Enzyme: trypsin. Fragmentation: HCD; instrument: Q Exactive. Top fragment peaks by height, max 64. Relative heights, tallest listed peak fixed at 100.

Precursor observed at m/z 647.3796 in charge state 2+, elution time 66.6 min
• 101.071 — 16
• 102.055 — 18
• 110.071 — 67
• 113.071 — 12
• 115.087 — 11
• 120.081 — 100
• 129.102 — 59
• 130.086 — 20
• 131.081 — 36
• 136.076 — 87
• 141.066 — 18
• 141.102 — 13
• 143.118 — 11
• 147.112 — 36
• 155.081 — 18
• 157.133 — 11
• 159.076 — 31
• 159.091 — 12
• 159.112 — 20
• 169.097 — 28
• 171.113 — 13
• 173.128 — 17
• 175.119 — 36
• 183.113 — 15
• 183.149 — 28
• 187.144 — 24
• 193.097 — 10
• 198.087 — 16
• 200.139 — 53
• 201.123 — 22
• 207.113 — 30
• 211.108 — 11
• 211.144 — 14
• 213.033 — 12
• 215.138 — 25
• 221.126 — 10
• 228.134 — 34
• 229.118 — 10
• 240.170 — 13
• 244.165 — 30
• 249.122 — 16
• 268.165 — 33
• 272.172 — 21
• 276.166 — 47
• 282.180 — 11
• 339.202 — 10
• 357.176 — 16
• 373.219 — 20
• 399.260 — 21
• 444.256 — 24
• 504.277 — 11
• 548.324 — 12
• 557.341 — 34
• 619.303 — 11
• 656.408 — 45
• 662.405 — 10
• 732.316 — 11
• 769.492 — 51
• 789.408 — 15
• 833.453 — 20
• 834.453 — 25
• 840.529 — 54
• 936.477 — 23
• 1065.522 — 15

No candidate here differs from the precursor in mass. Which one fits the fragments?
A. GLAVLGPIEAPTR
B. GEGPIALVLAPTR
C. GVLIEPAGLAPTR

Option B. Count the b and y ions that match: 5 for A, 8 for B and 5 for C.

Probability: 99%
Assigned peaks: 102.055 (Imm-E) | 159.076 (a2) | 175.119 (y1) | 268.165 (int(GPI)) | 276.166 (y2) | 282.180 (int(PIA)) | 339.202 (int(GPIA)) | 373.219 (y3) | 444.256 (y4) | 557.341 (y5) | 656.408 (y6) | 769.492 (y7) | 840.529 (y8)